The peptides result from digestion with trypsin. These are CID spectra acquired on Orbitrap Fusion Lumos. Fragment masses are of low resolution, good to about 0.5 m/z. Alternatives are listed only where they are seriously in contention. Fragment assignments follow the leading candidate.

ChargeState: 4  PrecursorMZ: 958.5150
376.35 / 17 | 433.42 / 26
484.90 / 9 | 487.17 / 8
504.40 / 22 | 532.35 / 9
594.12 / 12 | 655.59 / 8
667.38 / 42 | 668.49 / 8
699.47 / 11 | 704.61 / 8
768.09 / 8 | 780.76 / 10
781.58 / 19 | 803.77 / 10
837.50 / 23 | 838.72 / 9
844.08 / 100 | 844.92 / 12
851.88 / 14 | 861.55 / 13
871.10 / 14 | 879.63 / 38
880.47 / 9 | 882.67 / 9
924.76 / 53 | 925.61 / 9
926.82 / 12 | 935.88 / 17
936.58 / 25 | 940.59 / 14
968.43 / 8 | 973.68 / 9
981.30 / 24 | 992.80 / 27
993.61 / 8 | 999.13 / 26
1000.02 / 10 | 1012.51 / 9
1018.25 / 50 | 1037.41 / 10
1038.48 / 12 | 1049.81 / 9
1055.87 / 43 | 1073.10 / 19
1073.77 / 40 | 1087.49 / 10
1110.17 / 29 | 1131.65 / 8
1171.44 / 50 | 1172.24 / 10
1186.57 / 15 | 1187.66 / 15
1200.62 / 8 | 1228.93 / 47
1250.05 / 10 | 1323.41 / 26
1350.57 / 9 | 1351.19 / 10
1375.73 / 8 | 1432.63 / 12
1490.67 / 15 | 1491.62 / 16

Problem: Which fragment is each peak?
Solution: y1 +K[+229.1629] = 376.35, y2 +Q = 504.40, y3 +Y = 667.38, y5 +GL = 837.50, y6 +M = 968.43, y6²⁺ = 484.90, y7 +Y = 1131.65, y9 +PF = 1375.73, y10 +D = 1490.67, y11²⁺ +K[+229.1629] = 924.76, y14²⁺ +ALL = 1073.10, y19²⁺ = 1323.41, b4 = 699.47, b7 +C[+57.0215]ID = 1087.49, b8 +V = 1186.57, b13²⁺ = 844.08, b14²⁺ +A = 879.63, b15²⁺ +L = 935.88, b16²⁺ +L = 992.80, b17²⁺ +K[+229.1629] = 1171.44, b18²⁺ +D = 1228.93, b20²⁺ +PF = 1351.19, y3 M+1 = 668.49, y10 M+1 = 1491.62

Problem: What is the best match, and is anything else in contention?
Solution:
1) [+229.1629]-C[+57.0215]LPVC[+57.0215]IDVGTDNIALLK[+229.1629]DPFYMGLYQK[+229.1629] (prob. 99%)

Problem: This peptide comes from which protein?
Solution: NAD-dependent malic enzyme, mitochondrial (ME2, P23368), residues 198 to 224.

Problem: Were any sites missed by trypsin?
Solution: Yes: after K17 (1 in all).

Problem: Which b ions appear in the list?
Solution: b4, b7, b8, b13, b14, b15, b16, b17, b18 and b20.

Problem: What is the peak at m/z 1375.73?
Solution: m/z 1375.73: y9, the last 9 residues (PFYMGLYQK), charge 1+.